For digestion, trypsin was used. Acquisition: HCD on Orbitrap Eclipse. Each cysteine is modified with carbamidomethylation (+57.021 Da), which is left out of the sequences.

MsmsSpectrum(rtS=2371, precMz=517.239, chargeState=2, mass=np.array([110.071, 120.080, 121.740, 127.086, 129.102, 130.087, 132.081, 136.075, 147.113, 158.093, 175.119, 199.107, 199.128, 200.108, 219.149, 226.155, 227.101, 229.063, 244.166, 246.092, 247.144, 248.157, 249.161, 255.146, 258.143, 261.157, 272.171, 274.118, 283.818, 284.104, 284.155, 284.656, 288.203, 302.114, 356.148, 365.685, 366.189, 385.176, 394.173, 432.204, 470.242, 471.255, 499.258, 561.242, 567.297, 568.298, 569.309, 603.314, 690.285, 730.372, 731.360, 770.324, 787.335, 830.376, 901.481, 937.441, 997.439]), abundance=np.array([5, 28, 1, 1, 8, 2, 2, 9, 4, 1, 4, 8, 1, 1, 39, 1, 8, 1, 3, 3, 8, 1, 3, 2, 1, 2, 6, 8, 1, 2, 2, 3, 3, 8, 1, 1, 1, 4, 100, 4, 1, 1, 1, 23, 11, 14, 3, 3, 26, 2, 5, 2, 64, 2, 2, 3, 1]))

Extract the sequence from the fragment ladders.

In neutral form, the 2+ precursor at m/z 517.239 has a mass of 1032.463 Da.

Beginning at water plus a proton (19.018), read the y ions from the C-terminus:
y1 175.119: +156.101 = R
y2 272.171: +97.052 = P
y3 432.204: +160.033 = C(+57.02)
y4 561.242: +129.038 = E
y5 690.285: +129.043 = E
y6 787.335: +97.050 = P
The gap from the last y ion to the whole peptide (MH+) is 246.14, which corresponds to tentatively F + V, order unknown

What the steps support is [246.14 Da]PEECPR; they leave the rest open.

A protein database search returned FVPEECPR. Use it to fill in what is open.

Gap 246.14 -> FV (246.137)
Peptide mass: 1032.470 Da (calculated).

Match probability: 99%
Peak labels:
120.080: immonium F
158.093: y1-NH3
175.119: y1
199.107: internal PE-CO
219.149: a2
227.101: internal PE
247.144: b2
255.146: y2-NH3
272.171: y2
394.173: y6²⁺
432.204: y3
561.242: y4
690.285: y5
770.324: y6-NH3
787.335: y6